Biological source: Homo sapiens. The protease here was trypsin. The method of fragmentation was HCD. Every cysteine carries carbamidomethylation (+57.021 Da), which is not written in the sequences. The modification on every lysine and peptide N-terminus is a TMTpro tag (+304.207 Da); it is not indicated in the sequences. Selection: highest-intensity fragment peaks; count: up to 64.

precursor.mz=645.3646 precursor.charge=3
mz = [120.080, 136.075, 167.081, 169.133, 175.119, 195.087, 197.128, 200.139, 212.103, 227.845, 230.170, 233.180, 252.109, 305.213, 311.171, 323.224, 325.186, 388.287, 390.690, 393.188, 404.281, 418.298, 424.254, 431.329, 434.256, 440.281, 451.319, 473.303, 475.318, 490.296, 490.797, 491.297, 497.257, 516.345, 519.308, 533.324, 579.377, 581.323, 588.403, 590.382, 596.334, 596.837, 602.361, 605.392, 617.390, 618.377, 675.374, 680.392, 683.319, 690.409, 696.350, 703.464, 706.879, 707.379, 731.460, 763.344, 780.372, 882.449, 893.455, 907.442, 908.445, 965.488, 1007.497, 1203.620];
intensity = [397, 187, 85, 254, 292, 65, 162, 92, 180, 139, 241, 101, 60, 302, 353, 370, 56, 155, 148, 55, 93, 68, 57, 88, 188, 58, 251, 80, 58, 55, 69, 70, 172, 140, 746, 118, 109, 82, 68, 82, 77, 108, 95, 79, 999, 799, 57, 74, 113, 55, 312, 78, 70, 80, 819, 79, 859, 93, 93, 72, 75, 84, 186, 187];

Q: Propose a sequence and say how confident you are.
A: {"VDVIPVNLPGEHGQR": "99%"}

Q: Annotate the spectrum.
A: 175.119 is y1 +R | 497.257 is y4 +HGQ | 683.319 is y6 +GE | 780.372 is y7 +P | 390.690 is y7++ | 893.455 is y8 +L | 1007.497 is y9 +N | 1203.620 is y11 +PV | 404.281 is b1 +V | 519.308 is b2 +D | 618.377 is b3 +V | 731.460 is b4 +I | 763.344 is y7-NH3 | 590.382 is a3 | 703.464 is a4 | 311.171 is PVN internal | 325.186 is NLP internal | 424.254 is IPVN internal | 305.213 is intact tag

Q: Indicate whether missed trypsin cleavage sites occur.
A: No, none.

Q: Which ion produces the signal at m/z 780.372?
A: At m/z 780.372 the ion is y7, which denotes the last 7 residues (PGEHGQR), charge 1+.